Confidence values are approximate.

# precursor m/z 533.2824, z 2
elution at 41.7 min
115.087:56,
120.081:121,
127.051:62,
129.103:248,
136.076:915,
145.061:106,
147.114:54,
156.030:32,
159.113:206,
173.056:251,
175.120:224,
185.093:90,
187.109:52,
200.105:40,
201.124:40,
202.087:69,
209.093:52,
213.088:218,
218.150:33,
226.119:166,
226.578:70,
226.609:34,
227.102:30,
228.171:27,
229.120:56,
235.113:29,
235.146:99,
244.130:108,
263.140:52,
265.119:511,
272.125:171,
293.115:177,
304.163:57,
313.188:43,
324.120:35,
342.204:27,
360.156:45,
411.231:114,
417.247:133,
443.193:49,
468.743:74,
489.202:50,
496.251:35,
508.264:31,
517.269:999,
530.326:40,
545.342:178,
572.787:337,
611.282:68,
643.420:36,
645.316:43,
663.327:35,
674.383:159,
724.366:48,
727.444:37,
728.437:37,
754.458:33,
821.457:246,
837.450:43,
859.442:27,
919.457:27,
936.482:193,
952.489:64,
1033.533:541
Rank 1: IDLIDSYAR 0.99
Mods: none
Chemical formula: C47H76N12O16
Precursor error: +0.0 ppm
Share of listed intensity explained: 18%
Bonds covered: 5 of 8
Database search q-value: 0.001
Residues whose order the peaks leave open: I1-D2, S6-A8
Annotation: {"y1": 175.12, "y4": 496.25, "y5": 611.28, "y6": 724.37, "y7": 837.45, "b2": 229.12, "b3": 342.20, "a2": 201.12, "immonium Y": 136.08}
Further peaks fit a co-eluting peptide: DGVYEPDFEKLER [z=3] - b2 173.06, b3 272.13, y2 304.16, y3 417.25, y4 545.34, y5 674.38, y6 821.46, y7 936.48, y8 1033.53

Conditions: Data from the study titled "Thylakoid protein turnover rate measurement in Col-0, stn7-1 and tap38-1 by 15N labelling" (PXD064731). Sample from Arabidopsis thaliana. Sample details: strain: Col-0; genotype: wild type; treatment: 15N metabolic labelling. The proteins underwent trypsin digestion. Instrument and fragmentation method: Orbitrap Exploris 240, HCD.